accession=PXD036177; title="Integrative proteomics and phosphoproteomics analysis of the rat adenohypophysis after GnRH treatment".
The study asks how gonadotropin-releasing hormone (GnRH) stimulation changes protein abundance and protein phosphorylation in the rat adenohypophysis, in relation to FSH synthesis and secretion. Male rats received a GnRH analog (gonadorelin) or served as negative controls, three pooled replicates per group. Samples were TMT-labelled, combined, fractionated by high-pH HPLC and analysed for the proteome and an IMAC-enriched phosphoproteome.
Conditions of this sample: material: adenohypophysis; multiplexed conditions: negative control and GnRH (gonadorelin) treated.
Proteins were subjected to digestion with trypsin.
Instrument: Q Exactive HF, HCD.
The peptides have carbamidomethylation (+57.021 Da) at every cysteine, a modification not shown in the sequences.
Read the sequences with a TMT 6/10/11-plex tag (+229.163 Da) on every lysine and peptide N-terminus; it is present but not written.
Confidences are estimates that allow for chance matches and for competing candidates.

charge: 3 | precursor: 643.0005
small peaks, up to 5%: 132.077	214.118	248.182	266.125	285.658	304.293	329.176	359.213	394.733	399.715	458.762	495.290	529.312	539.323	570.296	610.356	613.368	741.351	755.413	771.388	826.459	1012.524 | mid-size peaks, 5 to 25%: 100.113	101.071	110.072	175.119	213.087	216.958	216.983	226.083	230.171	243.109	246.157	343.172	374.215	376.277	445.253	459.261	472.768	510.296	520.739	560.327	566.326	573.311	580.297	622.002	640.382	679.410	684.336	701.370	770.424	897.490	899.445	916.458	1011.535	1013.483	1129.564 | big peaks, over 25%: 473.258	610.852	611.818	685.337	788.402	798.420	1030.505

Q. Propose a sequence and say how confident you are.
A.
- ENPDIVNQSQQAQAR [0.99]

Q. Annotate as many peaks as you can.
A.
* 101.071 = immonium Q
* 175.119 = y1
* 213.087 = int PD
* 214.118 = int VN
* 230.171 = intact tag
* 243.109 = int NQ
* 246.157 = y2
* 359.213 = b1
* 374.215 = y3
* 445.253 = y4
* 473.258 = b2
* 573.311 = y5
* 685.337 = b4
* 701.370 = y6
* 770.424 = a5
* 788.402 = y7
* 798.420 = b5
* 897.490 = b6
* 916.458 = y8
* 1011.535 = b7
* 1013.483 = y9-NH3
* 1030.505 = y9
* 1129.564 = y10

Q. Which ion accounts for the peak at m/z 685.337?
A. mz=685.337; ion=b4; description=the first 4 residues (ENPD), charge 1+

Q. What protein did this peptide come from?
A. E3 ubiquitin-protein ligase ARIH2 (Arih2, A0A8I6A0Y1), residues 348 to 362.

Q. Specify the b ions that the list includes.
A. b1, b2, b4, b5, b6 and b7.

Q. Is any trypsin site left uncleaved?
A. The peptide contains none.